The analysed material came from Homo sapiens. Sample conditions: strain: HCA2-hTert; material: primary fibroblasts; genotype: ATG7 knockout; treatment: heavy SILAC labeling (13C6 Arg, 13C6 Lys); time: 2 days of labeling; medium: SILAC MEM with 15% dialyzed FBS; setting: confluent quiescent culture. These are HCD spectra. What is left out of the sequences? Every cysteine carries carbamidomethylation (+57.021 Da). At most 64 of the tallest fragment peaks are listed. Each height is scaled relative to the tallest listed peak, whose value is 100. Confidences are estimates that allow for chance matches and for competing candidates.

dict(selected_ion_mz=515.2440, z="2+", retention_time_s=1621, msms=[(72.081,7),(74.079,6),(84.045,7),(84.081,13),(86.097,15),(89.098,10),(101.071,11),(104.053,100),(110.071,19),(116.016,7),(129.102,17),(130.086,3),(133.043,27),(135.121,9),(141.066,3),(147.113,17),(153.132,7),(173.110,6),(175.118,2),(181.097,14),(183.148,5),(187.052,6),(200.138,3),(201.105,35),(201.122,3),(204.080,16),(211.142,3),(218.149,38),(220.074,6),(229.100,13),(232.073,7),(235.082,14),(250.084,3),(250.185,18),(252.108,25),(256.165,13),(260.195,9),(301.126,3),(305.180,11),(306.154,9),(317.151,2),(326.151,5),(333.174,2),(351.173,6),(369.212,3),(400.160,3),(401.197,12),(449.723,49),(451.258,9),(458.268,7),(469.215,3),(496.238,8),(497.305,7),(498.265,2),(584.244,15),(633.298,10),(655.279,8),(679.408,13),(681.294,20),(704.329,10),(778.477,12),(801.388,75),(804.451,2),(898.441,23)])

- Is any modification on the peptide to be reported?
  No, none to report.

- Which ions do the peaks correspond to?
  84.08: immonium K-NH3, 104.05: immonium M, 110.07: immonium H, 129.10: y(1)-H2O, 130.09: y(1)-NH3, 147.11: y(1), 200.14: y(2)-H2O, 201.11: a(2), 201.12: y(2)-NH3, 218.15: y(2), 229.10: b(2), 301.13: int HY, 306.15: int PAH, 317.15: y(5)^2, 326.15: b(3), 333.17: y(3), 401.20: y(7)^2, 449.72: y(8)^2, 469.22: int PAHY, 496.24: y(4), 584.24: int PAHYD, 633.30: y(5), 655.28: int PAHYDA, 681.29: int PPAHYD, 704.33: y(6), 801.39: y(7), 898.44: y(8)

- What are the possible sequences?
  * MPPAHYDAK - 0.99